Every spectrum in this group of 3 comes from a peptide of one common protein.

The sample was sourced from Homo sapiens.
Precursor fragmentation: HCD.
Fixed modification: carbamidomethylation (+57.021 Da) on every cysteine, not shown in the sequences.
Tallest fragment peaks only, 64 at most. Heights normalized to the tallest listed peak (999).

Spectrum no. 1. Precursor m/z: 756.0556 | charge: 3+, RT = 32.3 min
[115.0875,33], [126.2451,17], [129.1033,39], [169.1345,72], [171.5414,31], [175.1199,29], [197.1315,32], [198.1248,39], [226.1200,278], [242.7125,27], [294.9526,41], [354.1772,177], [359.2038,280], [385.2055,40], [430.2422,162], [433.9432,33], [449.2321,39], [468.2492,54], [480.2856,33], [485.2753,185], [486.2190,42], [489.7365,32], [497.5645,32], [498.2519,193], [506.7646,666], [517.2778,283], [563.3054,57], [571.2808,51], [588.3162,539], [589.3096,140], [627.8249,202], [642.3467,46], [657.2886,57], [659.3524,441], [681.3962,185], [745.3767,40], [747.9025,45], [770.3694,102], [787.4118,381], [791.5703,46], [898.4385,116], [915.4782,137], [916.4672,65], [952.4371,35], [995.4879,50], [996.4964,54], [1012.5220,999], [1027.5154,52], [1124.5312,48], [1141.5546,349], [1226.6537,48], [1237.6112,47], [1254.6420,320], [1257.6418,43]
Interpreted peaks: internal PV-CO (169.1345); y1 (175.1199); internal PV (197.1315); internal PQ-CO (198.1248); internal PQ (226.1200); b3-H2O (354.1772); y3 (359.2038); y8-H2O(2+) (385.2055); y4 (430.2422); y9-H2O(2+) (449.2321); b4-NH3 (468.2492); b4 (485.2753); internal PVSSD (486.2190); y10-NH3(2+) (498.2519); y10(2+) (506.7646); y5 (517.2778); y11(2+) (563.3054); b11(2+) (571.2808); y6 (588.3162); b12(2+) (627.8249); y7 (659.3524); b6 (681.3962); y8 (787.4118); y9-NH3 (898.4385); y9 (915.4782); y10-NH3 (995.4879); y20-NH3(2+) (996.4964); y10 (1012.5220); b10 (1027.5154); b11-NH3 (1124.5312); b11 (1141.5546); a12 (1226.6537); b12-NH3 (1237.6112); b12 (1254.6420)
Leading candidate: KENLPVSSDGNLPQQAASAPSR, near certain, 99%

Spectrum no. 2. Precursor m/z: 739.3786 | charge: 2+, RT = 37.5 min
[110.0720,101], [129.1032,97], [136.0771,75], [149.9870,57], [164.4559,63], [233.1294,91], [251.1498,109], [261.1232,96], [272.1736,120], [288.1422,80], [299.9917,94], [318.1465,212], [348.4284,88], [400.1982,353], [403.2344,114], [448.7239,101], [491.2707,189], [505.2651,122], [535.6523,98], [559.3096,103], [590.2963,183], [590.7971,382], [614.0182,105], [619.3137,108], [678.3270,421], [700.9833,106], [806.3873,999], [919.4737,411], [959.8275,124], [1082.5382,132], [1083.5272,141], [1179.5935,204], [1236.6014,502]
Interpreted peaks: imm Y (136.0771); internal PY-CO (233.1294); internal PY (261.1232); y2 (272.1736); internal GPY (318.1465); y10(2+) (590.2963); y6 (678.3270); y7 (806.3873); y8 (919.4737); y9 (1082.5382); y10 (1179.5935); y11 (1236.6014)
Leading candidate: AAVGPYIQSSTMPR, near certain, 99%

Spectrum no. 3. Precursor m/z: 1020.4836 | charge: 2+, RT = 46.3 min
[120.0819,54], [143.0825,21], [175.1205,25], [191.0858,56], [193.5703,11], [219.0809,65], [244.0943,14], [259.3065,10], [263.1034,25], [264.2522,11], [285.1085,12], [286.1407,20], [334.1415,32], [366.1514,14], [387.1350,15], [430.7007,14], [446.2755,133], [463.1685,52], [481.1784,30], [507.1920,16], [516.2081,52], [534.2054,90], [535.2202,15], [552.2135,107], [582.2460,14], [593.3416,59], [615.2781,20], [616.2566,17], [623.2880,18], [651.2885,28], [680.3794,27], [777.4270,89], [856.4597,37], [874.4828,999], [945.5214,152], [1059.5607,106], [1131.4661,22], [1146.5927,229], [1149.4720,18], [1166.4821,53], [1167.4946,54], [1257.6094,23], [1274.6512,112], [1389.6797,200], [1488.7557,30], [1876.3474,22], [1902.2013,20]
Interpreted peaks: imm F (120.0819); y1 (175.1205); a2 (191.0858); b2 (219.0809); internal DQ (244.0943); internal FD (263.1034); internal DAV (286.1407); internal FDA (334.1415); b3 (366.1514); y4 (446.2755); b4-H2O (463.1685); b4 (481.1784); b5-H2O (534.2054); b5 (552.2135); y5 (593.3416); a6 (623.2880); b6 (651.2885); y6 (680.3794); y7 (777.4270); y8-H2O (856.4597); y8 (874.4828); y9 (945.5214); y10 (1059.5607); y11 (1146.5927); b11-NH3 (1149.4720); b11 (1166.4821); b11 M+1 (1167.4946); y12-NH3 (1257.6094); y12 (1274.6512); y13 (1389.6797); y14 (1488.7557)
Leading candidate: SMFDAVDQSNAPPSFGTLR, near certain, 99%

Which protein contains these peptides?
Apoptosis-stimulating of p53 protein 2 (TP53BP2, Q13625).

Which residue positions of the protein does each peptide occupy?
KENLPVSSDGNLPQQAASAPSR (322-343), AAVGPYIQSSTMPR (345-358), SMFDAVDQSNAPPSFGTLR (458-476).

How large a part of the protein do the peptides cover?
Covered: 55 of 1128 residues = 5%.